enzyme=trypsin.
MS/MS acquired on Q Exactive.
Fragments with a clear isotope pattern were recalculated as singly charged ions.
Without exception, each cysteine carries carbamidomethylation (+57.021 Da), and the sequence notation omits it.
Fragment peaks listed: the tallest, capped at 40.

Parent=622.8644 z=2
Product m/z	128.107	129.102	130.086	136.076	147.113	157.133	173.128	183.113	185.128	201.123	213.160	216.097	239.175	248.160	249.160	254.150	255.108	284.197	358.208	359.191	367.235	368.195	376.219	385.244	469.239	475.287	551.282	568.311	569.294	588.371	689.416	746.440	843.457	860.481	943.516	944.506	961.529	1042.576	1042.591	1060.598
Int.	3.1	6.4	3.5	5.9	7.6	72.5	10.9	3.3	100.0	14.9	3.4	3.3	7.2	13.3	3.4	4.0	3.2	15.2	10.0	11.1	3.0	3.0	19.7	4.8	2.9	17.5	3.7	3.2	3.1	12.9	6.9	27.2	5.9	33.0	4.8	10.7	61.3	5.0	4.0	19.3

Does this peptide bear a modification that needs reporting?
None.

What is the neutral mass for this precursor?
Multiplying (m/z − 1.00728) by 2 gives a neutral mass of 1243.714 Da.

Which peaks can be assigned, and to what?
147.113 (y1 +K); 248.160 (y2 +T); 376.219 (y3 +Q); 475.287 (y4 +V); 588.371 (y5 +L); 689.416 (y6 +T); 746.440 (y7 +G); 860.481 (y8 +N); 961.529 (y9 +T); 1060.598 (y10 +V); 185.128 (b2 +AL); 284.197 (b3 +V); 385.244 (b4 +T); 129.102 (y1-H2O); 130.086 (y1-NH3); 358.208 (y3-H2O); 359.191 (y3-NH3); 843.457 (y8-NH3); 943.516 (y9-H2O); 944.506 (y9-NH3); 1042.591 (y10-H2O); 367.235 (b4-H2O); 157.133 (a2); 173.128 (internal-VT-CO); 183.113 (internal-VT-H2O); 201.123 (internal-VT); 213.160 (internal-LV); 216.097 (internal-TN)

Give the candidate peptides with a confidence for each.
* ALVTNGTLVQTK - high, 99%